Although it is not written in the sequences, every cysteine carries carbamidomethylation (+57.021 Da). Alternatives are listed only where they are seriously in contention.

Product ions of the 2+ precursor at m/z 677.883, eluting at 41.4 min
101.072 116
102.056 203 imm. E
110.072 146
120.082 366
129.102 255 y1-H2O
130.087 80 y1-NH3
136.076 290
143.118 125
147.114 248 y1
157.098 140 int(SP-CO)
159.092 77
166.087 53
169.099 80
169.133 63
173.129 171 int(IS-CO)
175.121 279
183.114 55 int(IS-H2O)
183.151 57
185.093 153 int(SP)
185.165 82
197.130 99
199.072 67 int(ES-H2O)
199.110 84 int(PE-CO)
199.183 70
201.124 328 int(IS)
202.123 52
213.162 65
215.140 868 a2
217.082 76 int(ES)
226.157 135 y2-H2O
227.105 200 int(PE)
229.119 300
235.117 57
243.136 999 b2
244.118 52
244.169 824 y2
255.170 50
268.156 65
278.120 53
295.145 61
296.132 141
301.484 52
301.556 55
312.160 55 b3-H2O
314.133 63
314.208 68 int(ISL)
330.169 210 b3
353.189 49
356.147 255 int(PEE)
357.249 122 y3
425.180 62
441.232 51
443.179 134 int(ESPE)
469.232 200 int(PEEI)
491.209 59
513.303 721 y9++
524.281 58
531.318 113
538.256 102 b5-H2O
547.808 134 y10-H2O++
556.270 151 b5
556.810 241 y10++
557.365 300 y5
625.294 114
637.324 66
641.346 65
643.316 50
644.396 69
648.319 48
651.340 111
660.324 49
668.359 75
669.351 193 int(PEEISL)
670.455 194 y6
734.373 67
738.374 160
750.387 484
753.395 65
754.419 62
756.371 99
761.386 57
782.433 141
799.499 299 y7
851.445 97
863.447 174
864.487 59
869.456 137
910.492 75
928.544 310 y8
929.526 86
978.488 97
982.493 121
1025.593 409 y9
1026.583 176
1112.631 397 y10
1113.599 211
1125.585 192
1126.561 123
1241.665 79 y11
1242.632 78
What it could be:
- IESPEEISLLPK, 0.99
Molecular formula: C61H103N13O21; Calculated monoisotopic mass: 1353.7391 Da; Share of listed intensity explained: 58%; Backbone bonds with an ion: 10 of 11; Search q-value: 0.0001; From protein: 5-formyltetrahydrofolate cyclo-ligase (MTHFS, P49914); Taxon: Homo sapiens; Observed mass: 1353.751 Da

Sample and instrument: Source organism: Homo sapiens. Experimental condition: material: kidney biopsy, formalin-fixed paraffin-embedded; clinical group: focal segmental glomerulosclerosis (children). Peptides were produced with trypsin as the protease. The spectra come from Q Exactive HF, and fragmentation was by HCD.